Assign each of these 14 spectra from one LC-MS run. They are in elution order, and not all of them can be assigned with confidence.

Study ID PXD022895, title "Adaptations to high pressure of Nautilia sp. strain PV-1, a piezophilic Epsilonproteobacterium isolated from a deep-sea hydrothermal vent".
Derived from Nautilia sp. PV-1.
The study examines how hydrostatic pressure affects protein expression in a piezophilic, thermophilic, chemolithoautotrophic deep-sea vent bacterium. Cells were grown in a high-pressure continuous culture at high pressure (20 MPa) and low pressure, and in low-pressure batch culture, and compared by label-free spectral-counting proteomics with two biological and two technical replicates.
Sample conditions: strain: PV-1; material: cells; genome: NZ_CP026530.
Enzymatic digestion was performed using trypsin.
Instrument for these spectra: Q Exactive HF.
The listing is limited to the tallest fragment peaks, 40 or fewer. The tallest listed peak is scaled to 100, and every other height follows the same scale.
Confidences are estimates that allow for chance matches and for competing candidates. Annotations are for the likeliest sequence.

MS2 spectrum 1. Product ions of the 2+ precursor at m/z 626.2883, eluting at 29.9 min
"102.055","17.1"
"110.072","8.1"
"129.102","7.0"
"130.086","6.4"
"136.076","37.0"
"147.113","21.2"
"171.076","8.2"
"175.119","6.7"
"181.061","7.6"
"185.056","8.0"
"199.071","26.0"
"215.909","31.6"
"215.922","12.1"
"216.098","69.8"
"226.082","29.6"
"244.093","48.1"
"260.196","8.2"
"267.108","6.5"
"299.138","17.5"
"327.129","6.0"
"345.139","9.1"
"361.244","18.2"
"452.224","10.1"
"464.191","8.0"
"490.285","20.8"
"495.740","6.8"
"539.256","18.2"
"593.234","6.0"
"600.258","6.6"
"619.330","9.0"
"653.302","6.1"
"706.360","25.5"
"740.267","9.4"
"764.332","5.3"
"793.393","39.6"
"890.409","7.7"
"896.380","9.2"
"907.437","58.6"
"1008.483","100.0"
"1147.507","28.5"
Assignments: no assignments
Candidate: none found

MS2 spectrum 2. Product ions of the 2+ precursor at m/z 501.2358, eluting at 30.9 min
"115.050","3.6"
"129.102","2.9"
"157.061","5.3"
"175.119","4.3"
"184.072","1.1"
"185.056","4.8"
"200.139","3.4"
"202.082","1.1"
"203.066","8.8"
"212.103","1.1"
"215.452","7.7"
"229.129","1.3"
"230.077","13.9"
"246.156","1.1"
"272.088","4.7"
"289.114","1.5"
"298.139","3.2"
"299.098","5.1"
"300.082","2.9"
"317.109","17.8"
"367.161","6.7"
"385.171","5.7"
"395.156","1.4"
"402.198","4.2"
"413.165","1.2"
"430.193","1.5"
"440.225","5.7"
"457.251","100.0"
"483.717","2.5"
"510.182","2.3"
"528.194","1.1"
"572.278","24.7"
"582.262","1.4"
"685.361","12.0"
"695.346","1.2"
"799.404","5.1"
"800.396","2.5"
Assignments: 175.119 -> y1; 246.156 -> y2; 457.251 -> y4; 229.129 -> y4^2+; 572.278 -> y5; 685.361 -> y6; 799.404 -> y7; 203.066 -> b2; 317.109 -> b3; 430.193 -> b4; 440.225 -> y4-NH3; 185.056 -> b2-H2O; 299.098 -> b3-H2O; 300.082 -> b3-NH3; 413.165 -> b4-NH3; 528.194 -> b5-NH3; 289.114 -> a3; 402.198 -> a4; 202.082 -> internal N[+0.9840]N-CO; 212.103 -> internal PN; 230.077 -> internal N[+0.9840]N
Candidate: SN[+0.9840]NIDPNAR, 55%; alternatively SNN[+0.9840]IDPNAR, 45%
The site of the modification is ambiguous.

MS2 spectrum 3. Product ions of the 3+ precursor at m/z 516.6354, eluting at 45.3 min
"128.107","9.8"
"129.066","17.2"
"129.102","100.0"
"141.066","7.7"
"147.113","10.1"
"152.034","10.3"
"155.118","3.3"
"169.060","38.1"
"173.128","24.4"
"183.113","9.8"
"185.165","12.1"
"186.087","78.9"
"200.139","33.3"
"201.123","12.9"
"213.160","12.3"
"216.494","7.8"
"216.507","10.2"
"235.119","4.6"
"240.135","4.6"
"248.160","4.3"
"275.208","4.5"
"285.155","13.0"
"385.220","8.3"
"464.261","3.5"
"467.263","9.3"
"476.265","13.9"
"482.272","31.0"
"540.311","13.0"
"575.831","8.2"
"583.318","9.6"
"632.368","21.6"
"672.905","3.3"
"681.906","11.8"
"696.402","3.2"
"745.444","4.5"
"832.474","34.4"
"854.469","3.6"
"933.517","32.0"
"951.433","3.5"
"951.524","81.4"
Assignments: no assignments
Candidate: none found

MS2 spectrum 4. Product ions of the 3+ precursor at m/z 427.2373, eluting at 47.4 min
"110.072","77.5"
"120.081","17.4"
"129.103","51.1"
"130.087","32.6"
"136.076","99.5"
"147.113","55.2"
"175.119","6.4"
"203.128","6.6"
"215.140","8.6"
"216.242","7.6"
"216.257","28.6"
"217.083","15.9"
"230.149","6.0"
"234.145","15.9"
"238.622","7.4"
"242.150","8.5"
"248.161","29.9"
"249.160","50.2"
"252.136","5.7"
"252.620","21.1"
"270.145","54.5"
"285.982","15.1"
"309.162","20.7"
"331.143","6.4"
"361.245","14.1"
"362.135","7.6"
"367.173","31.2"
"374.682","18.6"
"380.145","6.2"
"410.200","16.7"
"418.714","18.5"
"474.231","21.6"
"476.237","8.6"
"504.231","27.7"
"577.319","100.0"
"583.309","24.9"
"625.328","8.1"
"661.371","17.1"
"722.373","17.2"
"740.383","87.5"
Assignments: 147.113 -> y1; 230.149 -> y4^2+; 661.371 -> y6; 367.173 -> b4; 504.231 -> b5; 252.620 -> b5^2+; 309.162 -> b6^2+; 374.682 -> b7^2+; 410.200 -> b8^2+; 474.231 -> b9^2+; 129.103 -> y1-H2O; 130.087 -> y1-NH3; 476.237 -> a5; 331.143 -> internal MAQ; 110.072 -> Imm-H
Candidate: HSAAHLMAQAIK with an M+2 precursor, 90%

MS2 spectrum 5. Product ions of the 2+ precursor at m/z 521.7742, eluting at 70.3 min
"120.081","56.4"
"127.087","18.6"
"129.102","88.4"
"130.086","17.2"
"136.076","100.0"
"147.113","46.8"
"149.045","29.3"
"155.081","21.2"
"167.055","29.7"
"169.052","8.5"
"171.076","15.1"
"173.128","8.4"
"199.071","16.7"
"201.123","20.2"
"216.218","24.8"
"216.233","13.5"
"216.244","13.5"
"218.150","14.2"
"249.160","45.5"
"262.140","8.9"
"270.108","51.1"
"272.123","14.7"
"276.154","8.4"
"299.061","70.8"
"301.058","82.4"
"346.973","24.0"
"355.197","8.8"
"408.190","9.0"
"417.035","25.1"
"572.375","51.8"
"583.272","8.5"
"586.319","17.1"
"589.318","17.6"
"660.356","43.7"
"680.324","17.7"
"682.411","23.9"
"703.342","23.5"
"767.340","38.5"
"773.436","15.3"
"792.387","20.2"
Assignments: 147.113 -> y1; 276.154 -> y2; 589.318 -> y5; 660.356 -> y6; 773.436 -> y7; 155.081 -> b2; 270.108 -> b3; 583.272 -> b6; 129.102 -> y1-H2O; 130.086 -> y1-NH3; 127.087 -> a2; 272.123 -> internal AEA
Candidate: [+26.0157]-AGDIAEAIEK, 85%

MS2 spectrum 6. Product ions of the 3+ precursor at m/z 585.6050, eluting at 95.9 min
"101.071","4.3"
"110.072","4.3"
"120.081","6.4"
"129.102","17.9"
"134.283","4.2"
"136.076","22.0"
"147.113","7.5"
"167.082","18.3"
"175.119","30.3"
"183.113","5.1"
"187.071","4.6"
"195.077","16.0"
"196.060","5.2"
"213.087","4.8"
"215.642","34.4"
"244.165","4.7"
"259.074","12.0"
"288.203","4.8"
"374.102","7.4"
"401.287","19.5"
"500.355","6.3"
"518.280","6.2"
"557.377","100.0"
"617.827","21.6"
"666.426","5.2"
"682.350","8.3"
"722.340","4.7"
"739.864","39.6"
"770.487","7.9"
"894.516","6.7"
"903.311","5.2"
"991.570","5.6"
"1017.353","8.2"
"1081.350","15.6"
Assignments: 175.119 -> y1; 288.203 -> y2; 401.287 -> y3; 500.355 -> y4; 557.377 -> y5; 770.487 -> y7; 518.280 -> y10^2+; 617.827 -> y12^2+; 682.350 -> y13^2+; 739.864 -> y14^2+; 213.087 -> b2-CH4SO; 259.074 -> b2-H2O; 374.102 -> b3-H2O; 1081.350 -> b10-H2O; 101.071 -> Imm-Q
Candidate: EM[+15.9949]DEAQAGDNVGVLLR, carrying a sodium ion in place of a proton (+21.982 Da) at an undetermined site, 90%

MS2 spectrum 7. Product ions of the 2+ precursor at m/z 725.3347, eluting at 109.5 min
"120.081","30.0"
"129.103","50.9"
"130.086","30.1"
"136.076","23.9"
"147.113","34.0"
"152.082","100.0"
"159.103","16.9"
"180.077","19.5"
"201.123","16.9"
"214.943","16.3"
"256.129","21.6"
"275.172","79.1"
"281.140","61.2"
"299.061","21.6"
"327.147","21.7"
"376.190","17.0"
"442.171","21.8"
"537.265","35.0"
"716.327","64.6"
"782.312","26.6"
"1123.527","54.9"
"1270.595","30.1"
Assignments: 147.113 -> y1; 275.172 -> y3; 537.265 -> y5; 1123.527 -> y10; 1270.595 -> y11; 180.077 -> b1; 327.147 -> b2; 442.171 -> b3; 129.103 -> y1-H2O; 130.086 -> y1-NH3; 201.123 -> y2-NH3; 782.312 -> b6-H2O; 152.082 -> a1; 716.327 -> prec-H2O^2+; 120.081 -> Imm-F
Candidate: [+42.0106]-HFDEQTLFDGAK, 80%

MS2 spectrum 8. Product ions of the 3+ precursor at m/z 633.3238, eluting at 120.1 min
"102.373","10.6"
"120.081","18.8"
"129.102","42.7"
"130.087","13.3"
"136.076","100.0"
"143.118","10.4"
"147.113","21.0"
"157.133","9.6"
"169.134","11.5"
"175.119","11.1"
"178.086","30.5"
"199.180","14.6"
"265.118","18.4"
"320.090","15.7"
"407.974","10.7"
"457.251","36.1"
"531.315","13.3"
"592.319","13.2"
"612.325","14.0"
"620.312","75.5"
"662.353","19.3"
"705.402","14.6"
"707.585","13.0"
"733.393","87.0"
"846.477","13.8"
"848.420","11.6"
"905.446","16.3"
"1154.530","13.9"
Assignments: 147.113 -> y1; 531.315 -> y5; 662.353 -> y6; 846.477 -> y8; 457.251 -> b5; 620.312 -> b6; 733.393 -> b7; 848.420 -> b8; 905.446 -> b9; 129.102 -> y1-H2O; 130.087 -> y1-NH3; 592.319 -> a6; 705.402 -> a7; 320.090 -> internal N[+0.9840]GM[+15.9949]; 136.076 -> Imm-Y
Candidate: RGGSVYLN[+0.9840]GM[+15.9949]IAMAEALK, 90%

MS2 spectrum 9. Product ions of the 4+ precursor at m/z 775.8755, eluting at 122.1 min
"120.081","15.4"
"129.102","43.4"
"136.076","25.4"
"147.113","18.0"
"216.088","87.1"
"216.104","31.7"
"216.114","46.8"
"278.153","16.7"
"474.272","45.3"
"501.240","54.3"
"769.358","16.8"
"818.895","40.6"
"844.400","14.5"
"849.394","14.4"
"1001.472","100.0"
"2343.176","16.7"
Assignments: 147.113 -> y1; 278.153 -> y2; 474.272 -> y4; 1001.472 -> y8; 501.240 -> y8^2+; 769.358 -> b14^2+; 818.895 -> b15^2+; 129.102 -> y1-H2O; 120.081 -> Imm-F
Candidate: SM[+15.9949]AEADKFEKGDVLVATTTSPDWEPVMK with an M+2 precursor, 60%

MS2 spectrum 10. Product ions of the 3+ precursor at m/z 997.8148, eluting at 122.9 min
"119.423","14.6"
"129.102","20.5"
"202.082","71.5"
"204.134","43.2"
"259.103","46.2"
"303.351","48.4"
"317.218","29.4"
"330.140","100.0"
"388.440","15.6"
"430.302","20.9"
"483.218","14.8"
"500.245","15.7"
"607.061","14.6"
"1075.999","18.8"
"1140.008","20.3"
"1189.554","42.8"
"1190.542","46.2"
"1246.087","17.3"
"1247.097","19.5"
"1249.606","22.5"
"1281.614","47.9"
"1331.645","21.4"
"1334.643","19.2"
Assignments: 204.134 -> y2; 317.218 -> y3; 430.302 -> y4; 1140.008 -> y21^2+; 1189.554 -> y22^2+; 1246.087 -> y23^2+; 1281.614 -> y24^2+; 202.082 -> b2; 259.103 -> b3; 330.140 -> b4; 500.245 -> b6; 129.102 -> y1-H2O; 1249.606 -> y24-CH4SO^2+; 483.218 -> b6-NH3
Candidate: NSGAVAIVEGTGDHPC[+57.0215]EYM[+15.9949]TGGEVIILGK with an M+1 precursor, 90%

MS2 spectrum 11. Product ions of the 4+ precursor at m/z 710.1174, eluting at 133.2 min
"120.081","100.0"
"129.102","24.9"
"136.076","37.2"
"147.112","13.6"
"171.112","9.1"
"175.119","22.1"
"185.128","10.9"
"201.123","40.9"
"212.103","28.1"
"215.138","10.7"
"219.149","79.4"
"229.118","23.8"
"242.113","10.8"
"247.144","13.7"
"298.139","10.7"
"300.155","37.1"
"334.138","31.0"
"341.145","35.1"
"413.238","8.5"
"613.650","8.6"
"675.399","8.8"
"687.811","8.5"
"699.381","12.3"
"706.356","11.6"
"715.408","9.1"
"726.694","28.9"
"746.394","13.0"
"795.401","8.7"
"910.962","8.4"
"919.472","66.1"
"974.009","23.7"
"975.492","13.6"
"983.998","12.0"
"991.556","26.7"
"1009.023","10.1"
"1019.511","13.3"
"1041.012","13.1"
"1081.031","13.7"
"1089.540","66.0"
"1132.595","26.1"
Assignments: 175.119 -> y1; 746.394 -> y6; 1019.511 -> y8; 1132.595 -> y9; 699.381 -> y11^2+; 919.472 -> y15^2+; 983.998 -> y16^2+; 1041.012 -> y17^2+; 1089.540 -> y18^2+; 726.694 -> y18^3+; 247.144 -> b2; 910.962 -> y15-NH3^2+; 1081.031 -> y18-NH3^2+; 219.149 -> a2; 201.123 -> internal DI-CO; 212.103 -> internal PN; 229.118 -> internal DI; 300.155 -> internal ADI; 334.138 -> internal FAD; 341.145 -> internal PNE; 413.238 -> internal ADIL; 120.081 -> Imm-F
Candidate: VFADILPNEPIDDHKLC[+57.0215]IC[+57.0215]GQILR with an M+1 precursor, 90%

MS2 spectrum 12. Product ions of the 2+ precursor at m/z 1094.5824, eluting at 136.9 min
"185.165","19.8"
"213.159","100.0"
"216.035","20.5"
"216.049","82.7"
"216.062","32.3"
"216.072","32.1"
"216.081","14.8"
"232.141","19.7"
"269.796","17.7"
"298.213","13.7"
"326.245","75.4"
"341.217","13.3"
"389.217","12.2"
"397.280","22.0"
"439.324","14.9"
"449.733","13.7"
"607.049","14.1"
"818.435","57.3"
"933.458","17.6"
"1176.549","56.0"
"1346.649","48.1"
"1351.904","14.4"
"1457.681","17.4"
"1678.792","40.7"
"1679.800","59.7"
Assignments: 232.141 -> y2; 818.435 -> y8; 933.458 -> y9; 1176.549 -> y11; 1346.649 -> y13; 1678.792 -> y16; 213.159 -> b2; 326.245 -> b3; 439.324 -> b4; 1457.681 -> y14-NH3; 185.165 -> a2; 298.213 -> internal IIA; 389.217 -> internal IAGF; 397.280 -> internal VIIA; 1679.800 -> y16 isotope
Candidate: IVIIAGFQGINEN[+0.9840]GDVTTLGR, 90%

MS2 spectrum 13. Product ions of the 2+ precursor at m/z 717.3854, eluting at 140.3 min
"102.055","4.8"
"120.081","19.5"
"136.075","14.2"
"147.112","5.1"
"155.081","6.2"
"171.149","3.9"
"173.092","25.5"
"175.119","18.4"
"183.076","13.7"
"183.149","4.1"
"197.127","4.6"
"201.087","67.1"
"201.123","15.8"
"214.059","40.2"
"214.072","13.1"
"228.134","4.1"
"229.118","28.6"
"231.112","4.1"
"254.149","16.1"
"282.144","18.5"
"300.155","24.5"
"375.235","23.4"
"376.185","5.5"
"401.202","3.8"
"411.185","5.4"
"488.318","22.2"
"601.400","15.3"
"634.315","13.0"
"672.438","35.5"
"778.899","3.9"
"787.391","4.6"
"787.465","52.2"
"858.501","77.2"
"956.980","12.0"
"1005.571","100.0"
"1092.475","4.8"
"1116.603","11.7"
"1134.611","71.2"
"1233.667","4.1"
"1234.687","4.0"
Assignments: no assignments
Candidate: none found

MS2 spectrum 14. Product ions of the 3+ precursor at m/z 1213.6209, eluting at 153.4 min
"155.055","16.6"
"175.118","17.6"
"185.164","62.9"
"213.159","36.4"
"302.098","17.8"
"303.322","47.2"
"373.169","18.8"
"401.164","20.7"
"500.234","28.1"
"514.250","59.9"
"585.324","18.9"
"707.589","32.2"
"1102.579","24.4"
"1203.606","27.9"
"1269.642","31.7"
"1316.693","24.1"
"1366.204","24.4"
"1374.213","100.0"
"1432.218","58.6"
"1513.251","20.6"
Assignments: 175.118 -> y1; 1102.579 -> y9; 1203.606 -> y10; 1316.693 -> y11; 1374.213 -> y24^2+; 1513.251 -> y26^2+; 213.159 -> b2; 514.250 -> b5; 185.164 -> a2; 302.098 -> internal ADD; 401.164 -> internal ADDV
Candidate: VLADDVYDPITNEVLYTEGTLITEEEAKEIVR with an M+1 precursor, 90%